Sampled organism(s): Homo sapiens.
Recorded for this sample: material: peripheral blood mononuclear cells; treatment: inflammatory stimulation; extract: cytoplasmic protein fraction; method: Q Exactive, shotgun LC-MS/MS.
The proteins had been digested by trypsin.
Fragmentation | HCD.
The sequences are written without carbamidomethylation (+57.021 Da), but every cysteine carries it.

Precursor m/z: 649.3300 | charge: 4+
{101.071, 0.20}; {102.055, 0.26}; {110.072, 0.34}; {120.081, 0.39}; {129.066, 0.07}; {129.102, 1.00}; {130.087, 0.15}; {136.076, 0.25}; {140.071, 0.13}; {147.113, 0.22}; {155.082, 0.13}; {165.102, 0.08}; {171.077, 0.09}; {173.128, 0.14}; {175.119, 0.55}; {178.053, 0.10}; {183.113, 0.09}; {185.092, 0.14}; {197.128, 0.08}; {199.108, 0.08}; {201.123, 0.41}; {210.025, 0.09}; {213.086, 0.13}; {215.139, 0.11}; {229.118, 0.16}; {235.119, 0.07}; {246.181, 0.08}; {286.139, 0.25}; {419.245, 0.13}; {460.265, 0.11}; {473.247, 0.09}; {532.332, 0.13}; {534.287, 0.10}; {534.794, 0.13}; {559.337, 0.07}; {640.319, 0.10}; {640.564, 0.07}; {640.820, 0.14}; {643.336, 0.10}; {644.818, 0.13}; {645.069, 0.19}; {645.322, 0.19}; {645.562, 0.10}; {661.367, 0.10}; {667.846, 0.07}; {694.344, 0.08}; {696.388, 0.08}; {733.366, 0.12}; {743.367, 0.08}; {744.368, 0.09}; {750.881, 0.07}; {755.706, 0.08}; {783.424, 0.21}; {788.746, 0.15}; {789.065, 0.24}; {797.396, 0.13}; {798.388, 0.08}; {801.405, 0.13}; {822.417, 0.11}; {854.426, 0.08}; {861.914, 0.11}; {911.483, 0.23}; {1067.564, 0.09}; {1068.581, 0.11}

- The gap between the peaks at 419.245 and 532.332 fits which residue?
  Peak-to-peak difference 113.087; matches leucine or isoleucine (L/I), residue mass 113.084.

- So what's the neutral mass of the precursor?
  First m/z − 1.00728, then × 4: 2593.291 Da.

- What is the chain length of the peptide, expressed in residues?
  Number of residues: 20.

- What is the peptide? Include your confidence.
  ETVEREKEQMMREKEELMLR, very likely

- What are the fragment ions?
  101.07 [Imm-Q], 102.06 [a1], 175.12 [y1], 213.09 [b2-18], 419.25 [y3], 532.33 [y4], 644.82 [precursor-18^4], 645.07 [precursor-17^4], 645.32 [precursor-17^4 13C], 661.37 [y5], 667.85 [y10^2], 733.37 [y11^2], 755.71 [y17^3], 797.40 [y12^2], 822.42 [y19^3], 854.43 [b7-18], 861.91 [y13^2]
Looks chimeric with: DIGVQSHVWVR, 2+, precursor 648.35. Ions: 229.12 [b2], 286.14 [b3], 460.27 [y3], 559.34 [y4], 696.39 [y5], 783.42 [y6], 911.48 [y7], 1067.56 [y9]